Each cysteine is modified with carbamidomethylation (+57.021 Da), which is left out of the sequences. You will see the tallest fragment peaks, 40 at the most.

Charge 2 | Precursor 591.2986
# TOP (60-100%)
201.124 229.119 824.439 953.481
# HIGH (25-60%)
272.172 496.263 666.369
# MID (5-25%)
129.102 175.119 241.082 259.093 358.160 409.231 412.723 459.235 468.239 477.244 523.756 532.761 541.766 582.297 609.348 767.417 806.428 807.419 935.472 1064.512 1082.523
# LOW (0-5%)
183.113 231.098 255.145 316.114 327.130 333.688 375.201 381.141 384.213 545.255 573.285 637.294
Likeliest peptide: VEEGTGISHPR (0.99)
Mods: none
Calculated mass: 1180.5836 Da
Precursor mass error: -0.8 ppm
Explained intensity: 93%
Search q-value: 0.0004
Species: Dicentrarchus labrax
Measured neutral mass: 1180.583 Da
Specificity: one end was not made by the enzyme
Stretches of unproven order: none
Identified fragments:
y1: 175.12
a2: 201.12
b2: 229.12
internal-EE-CO: 231.10
internal-EE-H2O: 241.08
y2-NH3: 255.15
internal-EE: 259.09
y2: 272.17
internal-EEG: 316.11
y6 2+: 333.69
b3: 358.16
y7 2+: 384.21
y3: 409.23
y8 2+: 412.72
y9-H2O 2+: 468.24
y9 2+: 477.24
y4: 496.26
y10-H2O 2+: 532.76
y10 2+: 541.77
p-H2O 2+: 582.30
y5: 609.35
y6: 666.37
y7: 767.42
y8-H2O: 806.43
y8-NH3: 807.42
y8: 824.44
y9-H2O: 935.47
y9: 953.48
y10-H2O: 1064.51
y10: 1082.52

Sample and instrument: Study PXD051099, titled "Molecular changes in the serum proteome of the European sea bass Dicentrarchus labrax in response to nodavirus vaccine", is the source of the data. The sample is from Dicentrarchus labrax. Sample conditions: material: blood serum. Cleaved with trypsin. Mass spectrometer: Orbitrap Exploris 480.